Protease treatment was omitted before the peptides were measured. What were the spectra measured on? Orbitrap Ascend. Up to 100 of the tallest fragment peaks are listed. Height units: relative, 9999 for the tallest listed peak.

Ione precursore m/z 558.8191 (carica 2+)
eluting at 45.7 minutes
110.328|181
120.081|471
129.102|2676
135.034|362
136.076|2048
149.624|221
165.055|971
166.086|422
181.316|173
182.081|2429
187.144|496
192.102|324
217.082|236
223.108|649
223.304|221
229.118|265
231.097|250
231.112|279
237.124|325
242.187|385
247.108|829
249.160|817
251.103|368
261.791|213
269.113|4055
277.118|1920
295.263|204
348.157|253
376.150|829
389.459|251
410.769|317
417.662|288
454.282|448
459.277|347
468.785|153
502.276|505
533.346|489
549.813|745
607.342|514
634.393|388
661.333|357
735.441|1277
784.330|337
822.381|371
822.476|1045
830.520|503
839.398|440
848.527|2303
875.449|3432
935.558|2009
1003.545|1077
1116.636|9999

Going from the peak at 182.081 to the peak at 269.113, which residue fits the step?
The step is 87.032; serine (S) has residue mass 87.032 and matches it.

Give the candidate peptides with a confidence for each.
IKKYTTLSY
Reliability: 99%

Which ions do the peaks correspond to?
ion	m/z
prec	1116.636
y2	269.113
y7	875.449
y1	182.081
b7	848.527
imm Y	136.076
b8	935.558
b6	735.441
y8	1003.545
prec-H2O 2+	549.813
y8 2+	502.276
b7-H2O	830.520
b4	533.346
b5	634.393
b2	242.187
y2-H2O	251.103
b8-H2O 2+	459.277

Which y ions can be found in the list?
y1, y2, y7 and y8.